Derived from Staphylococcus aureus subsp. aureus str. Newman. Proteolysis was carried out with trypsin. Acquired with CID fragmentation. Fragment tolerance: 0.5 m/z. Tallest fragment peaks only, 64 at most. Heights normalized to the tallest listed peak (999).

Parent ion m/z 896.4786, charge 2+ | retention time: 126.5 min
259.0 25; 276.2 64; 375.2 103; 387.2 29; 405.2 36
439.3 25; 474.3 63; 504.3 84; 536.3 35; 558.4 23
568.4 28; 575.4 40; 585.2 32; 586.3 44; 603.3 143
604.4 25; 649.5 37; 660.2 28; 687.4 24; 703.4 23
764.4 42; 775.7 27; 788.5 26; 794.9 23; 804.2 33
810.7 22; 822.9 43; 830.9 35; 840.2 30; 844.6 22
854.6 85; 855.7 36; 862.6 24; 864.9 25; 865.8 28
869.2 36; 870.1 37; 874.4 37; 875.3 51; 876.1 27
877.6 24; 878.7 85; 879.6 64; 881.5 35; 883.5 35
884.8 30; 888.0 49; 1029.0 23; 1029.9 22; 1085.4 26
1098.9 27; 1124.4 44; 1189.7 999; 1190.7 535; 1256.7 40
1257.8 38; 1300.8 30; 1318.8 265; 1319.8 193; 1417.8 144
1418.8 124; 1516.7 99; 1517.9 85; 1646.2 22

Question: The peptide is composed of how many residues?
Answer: A total of 15 residues.

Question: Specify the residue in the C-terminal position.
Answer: Lysine, i.e. K.

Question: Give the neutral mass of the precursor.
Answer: 1790.943 Da [(m/z − 1.00728) × 2].

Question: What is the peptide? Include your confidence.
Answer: FQVVEPSLQDIFIEK
Estimated probability: 99%

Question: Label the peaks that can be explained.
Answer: 1189.7 is y10+ | 1190.7 is y10+ 13C | 1318.8 is y11+ | 1319.8 is y11+ 13C | 1417.8 is y12+ | 603.3 is b5+ | 1418.8 is y12+ 13C | 375.2 is b3+ | 1516.7 is y13+ or b13+ | 474.3 is b4+ | 586.3 is b5-NH3+ | 764.4 is y6+ | 1256.7 is b11+ | 575.4 is a5+ | 1257.8 is b11+ 13C | 874.4 is y7-H2O+ | 649.5 is y5+ | 536.3 is y4+ | 883.5 is b8-NH3+ | 1300.8 is y11-H2O+ | 604.4 is b5+ 13C